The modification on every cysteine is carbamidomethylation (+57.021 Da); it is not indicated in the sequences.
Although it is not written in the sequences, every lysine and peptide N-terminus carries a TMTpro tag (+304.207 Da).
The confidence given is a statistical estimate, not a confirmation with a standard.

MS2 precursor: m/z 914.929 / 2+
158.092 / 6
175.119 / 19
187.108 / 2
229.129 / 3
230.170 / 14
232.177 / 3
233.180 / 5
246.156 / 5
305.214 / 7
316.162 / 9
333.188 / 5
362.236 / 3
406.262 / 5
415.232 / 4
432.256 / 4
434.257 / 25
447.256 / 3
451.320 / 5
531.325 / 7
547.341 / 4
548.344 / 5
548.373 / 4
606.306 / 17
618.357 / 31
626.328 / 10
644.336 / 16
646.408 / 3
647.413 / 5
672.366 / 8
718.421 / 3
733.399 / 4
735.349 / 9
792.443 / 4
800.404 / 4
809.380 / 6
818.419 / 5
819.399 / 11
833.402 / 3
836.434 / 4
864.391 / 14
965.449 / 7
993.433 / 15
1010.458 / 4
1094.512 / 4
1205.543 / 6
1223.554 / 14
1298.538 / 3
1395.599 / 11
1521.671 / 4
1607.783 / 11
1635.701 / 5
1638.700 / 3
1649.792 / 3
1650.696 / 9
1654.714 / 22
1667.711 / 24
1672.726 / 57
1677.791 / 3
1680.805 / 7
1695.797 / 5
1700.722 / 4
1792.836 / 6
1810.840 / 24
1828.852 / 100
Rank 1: EGDEEEW[+31.9898]SVVSAR
Conf.: fairly confident, 90%
Next best: none found
Molecular formula: C70[13C]7H118N18[15N]2O31
Theoretical neutral mass: 1827.8447 Da
Cleavages seen: 11 of 12
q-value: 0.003
Protein: Titin (TTN, A0A9F5I8Y1)
Position in protein: 26499-26511
Order not shown by the fragments: G2-D3
Marked peaks: 158.092 [y1-NH3] | 175.119 [y1] | 229.129 [y2-NH3] | 246.156 [y2] | 305.214 [intact tag] | 316.162 [y3-NH3] | 333.188 [y3] | 406.262 [a1] | 415.232 [y4-NH3] | 432.256 [y4] | 434.257 [b1] | 531.325 [y5] | 606.306 [b3] | 618.357 [y6] | 735.349 [b4] | 818.419 [y7-H2O] | 819.399 [y7-NH3] | 836.434 [y7] | 864.391 [b5] | 993.433 [b6] | 1094.512 [y9] | 1205.543 [y10-H2O] | 1223.554 [y10] | 1298.538 [b8] | 1395.599 [y12] | 1828.852 [parent]

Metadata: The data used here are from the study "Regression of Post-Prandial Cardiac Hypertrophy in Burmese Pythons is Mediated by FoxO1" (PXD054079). Source organism: Python bivittatus. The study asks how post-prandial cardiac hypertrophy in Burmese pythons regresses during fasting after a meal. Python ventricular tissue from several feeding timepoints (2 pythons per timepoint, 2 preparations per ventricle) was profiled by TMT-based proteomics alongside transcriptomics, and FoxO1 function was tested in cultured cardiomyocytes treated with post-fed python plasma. Experimental condition: material: heart ventricle tissue; mixed: pooled feeding timepoints (TMT multiplex). Proteins were digested with trypsin. The instrument in this experiment was Q Exactive HF-X. Peaks come from MaxQuant's processed lists, in which most multiply charged fragments are given as 1+.